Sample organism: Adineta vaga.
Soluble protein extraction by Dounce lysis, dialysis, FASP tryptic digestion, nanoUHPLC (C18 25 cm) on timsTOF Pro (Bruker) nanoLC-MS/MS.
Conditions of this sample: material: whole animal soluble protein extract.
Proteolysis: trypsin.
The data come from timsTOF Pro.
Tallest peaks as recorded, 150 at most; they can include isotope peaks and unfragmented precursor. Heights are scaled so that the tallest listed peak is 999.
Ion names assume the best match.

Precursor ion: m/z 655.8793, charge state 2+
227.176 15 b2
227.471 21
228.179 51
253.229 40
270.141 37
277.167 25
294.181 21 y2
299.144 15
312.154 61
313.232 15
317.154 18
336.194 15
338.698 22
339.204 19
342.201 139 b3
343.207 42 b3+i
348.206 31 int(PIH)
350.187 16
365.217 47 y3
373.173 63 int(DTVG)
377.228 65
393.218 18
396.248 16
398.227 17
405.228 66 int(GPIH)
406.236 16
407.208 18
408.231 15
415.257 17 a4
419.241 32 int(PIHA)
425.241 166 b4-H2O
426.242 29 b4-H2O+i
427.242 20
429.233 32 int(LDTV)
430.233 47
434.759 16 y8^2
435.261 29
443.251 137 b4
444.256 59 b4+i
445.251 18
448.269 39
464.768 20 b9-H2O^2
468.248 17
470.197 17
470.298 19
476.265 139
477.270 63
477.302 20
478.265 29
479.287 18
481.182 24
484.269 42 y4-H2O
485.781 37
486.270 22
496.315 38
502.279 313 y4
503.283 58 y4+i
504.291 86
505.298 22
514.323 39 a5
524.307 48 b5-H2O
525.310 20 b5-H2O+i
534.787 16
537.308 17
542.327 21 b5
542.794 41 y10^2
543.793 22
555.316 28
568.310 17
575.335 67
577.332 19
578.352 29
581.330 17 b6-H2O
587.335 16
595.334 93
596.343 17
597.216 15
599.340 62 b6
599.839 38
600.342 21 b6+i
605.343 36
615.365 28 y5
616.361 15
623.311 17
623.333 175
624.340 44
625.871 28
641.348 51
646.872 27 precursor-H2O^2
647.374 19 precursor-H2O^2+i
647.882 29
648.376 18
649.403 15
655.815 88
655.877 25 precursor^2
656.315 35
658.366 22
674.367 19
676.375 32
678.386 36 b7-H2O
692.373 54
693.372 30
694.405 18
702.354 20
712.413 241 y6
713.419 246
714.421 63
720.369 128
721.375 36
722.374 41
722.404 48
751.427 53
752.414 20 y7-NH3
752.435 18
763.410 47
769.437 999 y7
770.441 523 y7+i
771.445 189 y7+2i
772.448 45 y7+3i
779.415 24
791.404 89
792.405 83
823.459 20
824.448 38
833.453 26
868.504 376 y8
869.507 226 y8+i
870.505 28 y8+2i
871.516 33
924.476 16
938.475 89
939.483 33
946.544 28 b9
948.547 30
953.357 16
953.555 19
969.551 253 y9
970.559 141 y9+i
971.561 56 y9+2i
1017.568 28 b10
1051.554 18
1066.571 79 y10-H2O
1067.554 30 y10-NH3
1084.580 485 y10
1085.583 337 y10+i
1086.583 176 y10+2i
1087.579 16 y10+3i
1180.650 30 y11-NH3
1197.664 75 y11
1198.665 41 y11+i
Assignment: LLDTVGPIHAFK (confidence 95%)
Modifications: none
Monoisotopic mass: 1309.7394 Da
Order not fixed by the main ion series: F11-K12